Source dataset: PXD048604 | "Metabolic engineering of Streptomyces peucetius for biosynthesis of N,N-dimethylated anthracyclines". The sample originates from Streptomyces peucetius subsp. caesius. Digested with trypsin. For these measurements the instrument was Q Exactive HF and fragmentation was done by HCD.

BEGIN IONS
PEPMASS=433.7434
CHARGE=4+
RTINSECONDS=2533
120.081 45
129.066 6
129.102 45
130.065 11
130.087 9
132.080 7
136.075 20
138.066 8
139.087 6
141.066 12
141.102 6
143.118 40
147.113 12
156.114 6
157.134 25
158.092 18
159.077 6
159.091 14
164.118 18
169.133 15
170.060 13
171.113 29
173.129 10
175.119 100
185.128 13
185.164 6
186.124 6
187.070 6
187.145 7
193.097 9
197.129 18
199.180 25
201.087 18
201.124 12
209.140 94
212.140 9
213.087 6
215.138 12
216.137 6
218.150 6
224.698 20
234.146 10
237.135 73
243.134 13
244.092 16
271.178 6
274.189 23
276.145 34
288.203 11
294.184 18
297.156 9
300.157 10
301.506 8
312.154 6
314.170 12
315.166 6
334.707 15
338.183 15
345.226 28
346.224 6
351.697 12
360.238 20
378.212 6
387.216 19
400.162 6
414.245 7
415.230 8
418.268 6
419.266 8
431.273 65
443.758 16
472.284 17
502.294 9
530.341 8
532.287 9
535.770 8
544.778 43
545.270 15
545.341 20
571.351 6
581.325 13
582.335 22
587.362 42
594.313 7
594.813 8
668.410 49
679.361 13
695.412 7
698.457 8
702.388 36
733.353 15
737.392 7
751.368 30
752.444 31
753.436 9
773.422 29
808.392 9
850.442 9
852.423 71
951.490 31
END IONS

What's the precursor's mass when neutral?
It comes to 1730.944 Da, via (m/z − 1.00728) × 4.

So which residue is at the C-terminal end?
Arginine, written R.

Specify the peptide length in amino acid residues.
16 residues.

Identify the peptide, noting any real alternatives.
M(ox)KTIDQLLADGVAGKR (secure, 99%)

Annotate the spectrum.
175.119 [y1+], 431.273 [y4+], 587.362 [y6+], 702.388 [y7+], 773.422 [y8+], 360.238 [y3+], 387.216 [y8++], 158.092 [y1-NH3+], 294.184 [y6++], 244.092 [int ADG], 443.758 [y9++], 733.353 [b6+], 351.697 [y7++], 300.157 [int LAD], 212.140 [b2-CH4SO+], 530.341 [y5+], 414.245 [y4-NH3+], 216.137 [y4++], 378.212 [y8-H2O++]

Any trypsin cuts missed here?
Yes, 2: after K2 and K15.

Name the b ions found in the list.
b6.

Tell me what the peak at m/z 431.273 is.
The m/z 431.273 peak is y4+, meaning the last 4 residues (AGKR), charge 1+.